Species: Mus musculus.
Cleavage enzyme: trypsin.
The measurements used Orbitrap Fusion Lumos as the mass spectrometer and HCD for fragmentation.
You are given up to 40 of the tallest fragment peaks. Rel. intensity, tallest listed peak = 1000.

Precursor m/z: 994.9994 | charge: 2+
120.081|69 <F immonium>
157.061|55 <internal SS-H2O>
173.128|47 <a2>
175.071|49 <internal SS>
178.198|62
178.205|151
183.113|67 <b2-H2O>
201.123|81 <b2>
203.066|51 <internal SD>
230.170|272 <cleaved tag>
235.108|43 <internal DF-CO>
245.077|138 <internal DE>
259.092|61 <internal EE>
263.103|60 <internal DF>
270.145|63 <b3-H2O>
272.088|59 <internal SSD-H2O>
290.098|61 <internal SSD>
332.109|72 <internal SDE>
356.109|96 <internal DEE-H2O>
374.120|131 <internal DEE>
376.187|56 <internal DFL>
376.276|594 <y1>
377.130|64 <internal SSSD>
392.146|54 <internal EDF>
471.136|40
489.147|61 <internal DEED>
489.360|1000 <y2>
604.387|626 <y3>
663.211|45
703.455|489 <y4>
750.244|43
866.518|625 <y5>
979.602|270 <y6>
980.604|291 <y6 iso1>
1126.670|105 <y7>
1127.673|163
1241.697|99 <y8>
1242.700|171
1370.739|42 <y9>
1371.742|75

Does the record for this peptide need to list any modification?
Yes. The peptide carries the following: a TMT 6/10/11-plex tag on K15.

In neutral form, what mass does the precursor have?
First m/z − 1.00728, then × 2: 1987.984 Da.

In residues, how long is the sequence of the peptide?
The peptide has 15 residues.

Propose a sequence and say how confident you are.
LSSSDEEDFLYVDIK(+229.16)
Certainty: near certain, 99%

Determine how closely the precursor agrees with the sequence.
Theoretical m/z 994.9987; mass error +0.7 ppm.

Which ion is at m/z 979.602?
It is y6 at m/z 979.602: the last 6 residues (LYVDIK), charge 1+.

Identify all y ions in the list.
y1, y2, y3, y4, y5, y6, y7, y8 and y9.

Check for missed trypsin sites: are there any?
No site was missed.